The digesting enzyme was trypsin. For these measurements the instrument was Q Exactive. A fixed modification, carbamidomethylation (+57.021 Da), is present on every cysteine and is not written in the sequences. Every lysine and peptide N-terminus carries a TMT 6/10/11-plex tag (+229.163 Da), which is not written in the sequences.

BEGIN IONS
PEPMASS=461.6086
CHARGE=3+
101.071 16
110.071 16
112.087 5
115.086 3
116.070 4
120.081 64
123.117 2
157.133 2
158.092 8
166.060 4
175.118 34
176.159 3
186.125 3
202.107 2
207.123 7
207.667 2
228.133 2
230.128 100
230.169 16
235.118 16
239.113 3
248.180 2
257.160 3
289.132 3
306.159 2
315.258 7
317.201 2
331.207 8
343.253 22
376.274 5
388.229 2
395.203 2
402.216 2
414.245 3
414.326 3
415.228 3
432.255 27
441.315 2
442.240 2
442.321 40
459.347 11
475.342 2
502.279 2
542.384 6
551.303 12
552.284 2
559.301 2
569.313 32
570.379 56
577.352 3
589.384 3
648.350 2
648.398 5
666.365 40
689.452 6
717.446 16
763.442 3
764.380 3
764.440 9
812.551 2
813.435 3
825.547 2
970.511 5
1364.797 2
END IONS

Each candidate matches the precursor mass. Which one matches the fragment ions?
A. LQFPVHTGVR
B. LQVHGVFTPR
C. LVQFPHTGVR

Best fit: C
Looking at matched b and y ions, we get 5 for A, 4 for B and 10 for C.

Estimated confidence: 0.99
Explained peaks: 101.071 (Q immonium), 110.071 (H immonium), 112.087 (R-NH3 immonium), 120.081 (F immonium), 158.092 (y1-NH3), 175.118 (y1), 207.123 (internal PH-CO), 228.133 (internal VQ), 230.169 (cleaved tag), 235.118 (internal PH), 239.113 (internal HT), 257.160 (y2-NH3), 315.258 (a1), 331.207 (y3), 343.253 (b1), 395.203 (internal HTGV), 414.245 (y4-H2O), 414.326 (a2), 415.228 (y4-NH3), 432.255 (y4), 442.321 (b2), 542.384 (a3), 551.303 (y5-H2O), 552.284 (y5-NH3), 569.313 (y5), 570.379 (b3), 648.350 (y6-H2O), 666.365 (y6), 689.452 (a4), 717.446 (b4), 813.435 (y7)